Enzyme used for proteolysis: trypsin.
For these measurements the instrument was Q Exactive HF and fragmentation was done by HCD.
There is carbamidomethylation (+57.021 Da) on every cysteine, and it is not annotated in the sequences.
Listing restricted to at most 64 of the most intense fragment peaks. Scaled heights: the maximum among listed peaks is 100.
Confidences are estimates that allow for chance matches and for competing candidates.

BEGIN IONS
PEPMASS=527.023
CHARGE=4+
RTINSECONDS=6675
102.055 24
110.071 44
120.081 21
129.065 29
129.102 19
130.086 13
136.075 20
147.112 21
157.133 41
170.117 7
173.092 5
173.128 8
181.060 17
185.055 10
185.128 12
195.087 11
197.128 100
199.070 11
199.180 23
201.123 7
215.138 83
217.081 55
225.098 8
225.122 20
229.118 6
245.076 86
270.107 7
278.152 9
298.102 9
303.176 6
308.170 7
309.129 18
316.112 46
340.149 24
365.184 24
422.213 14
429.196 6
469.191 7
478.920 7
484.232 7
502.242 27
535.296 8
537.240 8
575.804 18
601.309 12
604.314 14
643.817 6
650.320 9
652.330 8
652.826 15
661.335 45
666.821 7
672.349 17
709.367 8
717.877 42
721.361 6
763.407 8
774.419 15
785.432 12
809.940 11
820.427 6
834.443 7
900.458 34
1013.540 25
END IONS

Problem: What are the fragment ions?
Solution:
* 147.112 = y1 +K
* 278.152 = y2 +M
* 365.184 = y3 +S
* 502.242 = y4 +H
* 601.309 = y5 +V
* 672.349 = y6 +A
* 785.432 = y7 +I
* 900.458 = y8 +D
* 1013.540 = y9 +I
* 575.804 = y10++ +H
* 604.314 = y11++ +G
* 661.335 = y12++ +N
* 717.877 = y13++ +I
* 478.920 = y13+++
* 774.419 = y14++ +L
* 809.940 = y15++ +A
* 129.102 = y1-H2O
* 130.086 = y1-NH3
* 484.232 = y4-H2O
* 652.330 = y12-H2O++
* 652.826 = y12-NH3++
* 709.367 = y13-NH3++
* 225.122 = b2-H2O
* 340.149 = b3-H2O
* 469.191 = b4-H2O
* 102.055 = a1
* 215.138 = a2
* 157.133 = AL-CO internal
* 185.128 = AL internal
* 195.087 = GH internal
* 201.123 = ID-CO internal
* 217.081 = DE-CO internal
* 225.098 = HS internal
* 229.118 = ID internal
* 245.076 = DE internal
* 298.102 = DEA-H2O internal
* 308.170 = GHI internal
* 309.129 = NGH internal
* 316.112 = DEA internal
* 422.213 = INGH internal
* 429.196 = IDEA internal
* 110.071 = imm(H)

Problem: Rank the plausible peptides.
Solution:
#1 EIDEALINGHIDIAVHSMK (confidence 0.99)

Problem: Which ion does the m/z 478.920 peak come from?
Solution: That peak, m/z 478.920, is y13+++: the last 13 residues (INGHIDIAVHSMK), charge 3+.

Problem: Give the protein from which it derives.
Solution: Porphobilinogen deaminase, chloroplastic (HEMC, Q43316, Arabidopsis thaliana), residues 138 to 156; it is shared, with other genes numbering 1.

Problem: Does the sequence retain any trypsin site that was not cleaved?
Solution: No.

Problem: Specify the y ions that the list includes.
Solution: y1, y2, y3, y4, y5, y6, y7, y8, y9, y10, y11, y12, y13, y14 and y15.